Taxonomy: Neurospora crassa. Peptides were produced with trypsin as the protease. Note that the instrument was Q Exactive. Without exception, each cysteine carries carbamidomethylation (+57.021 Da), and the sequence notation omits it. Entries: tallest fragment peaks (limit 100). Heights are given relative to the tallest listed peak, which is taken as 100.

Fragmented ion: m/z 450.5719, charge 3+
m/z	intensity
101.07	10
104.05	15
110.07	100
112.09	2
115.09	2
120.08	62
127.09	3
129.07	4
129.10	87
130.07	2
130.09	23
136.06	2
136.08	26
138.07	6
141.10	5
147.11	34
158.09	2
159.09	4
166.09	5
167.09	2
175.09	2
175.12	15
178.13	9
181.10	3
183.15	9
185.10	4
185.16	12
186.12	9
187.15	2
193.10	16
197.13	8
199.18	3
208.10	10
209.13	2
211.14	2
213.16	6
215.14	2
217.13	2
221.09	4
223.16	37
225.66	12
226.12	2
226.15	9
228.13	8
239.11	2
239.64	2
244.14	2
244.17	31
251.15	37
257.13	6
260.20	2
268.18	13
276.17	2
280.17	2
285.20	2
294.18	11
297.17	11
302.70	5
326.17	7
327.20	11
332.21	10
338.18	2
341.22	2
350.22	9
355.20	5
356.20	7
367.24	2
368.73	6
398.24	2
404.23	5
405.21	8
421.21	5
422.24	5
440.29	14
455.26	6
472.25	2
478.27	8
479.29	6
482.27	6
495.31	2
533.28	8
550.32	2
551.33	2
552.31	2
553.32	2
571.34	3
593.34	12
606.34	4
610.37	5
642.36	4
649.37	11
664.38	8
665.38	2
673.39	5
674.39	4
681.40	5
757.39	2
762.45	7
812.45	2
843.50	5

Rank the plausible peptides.
1) KRPLDAMLT[+79.9663]PK - 99%

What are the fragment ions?
  129.10 y_1-H2O
  147.11 y_1
  244.17 y_2
  130.09 y_1-NH3
  104.05 imm. M
  440.29 y_4-H3PO4
  268.18 b_2-NH3
  593.34 b_5-NH3
  297.17 b_5-NH3²⁺
  327.20 y_3-H3PO4
  332.21 b_6-H2O²⁺
  226.15 y_2-H2O
  664.38 b_6-NH3
  326.17 internal-PLD
  482.27 internal-RPLD
  610.37 b_5
  681.40 b_6
  642.36 y_6-H3PO4
  285.20 b_2
  757.39 y_7-H3PO4
  367.24 internal-RPL
  112.09 imm. R-NH3
  553.32 b_10-H3PO4²⁺
  812.45 b_7

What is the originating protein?
Mitotic spindle checkpoint component mad3 (NCU10043, V5IRN2), residues 432 to 442.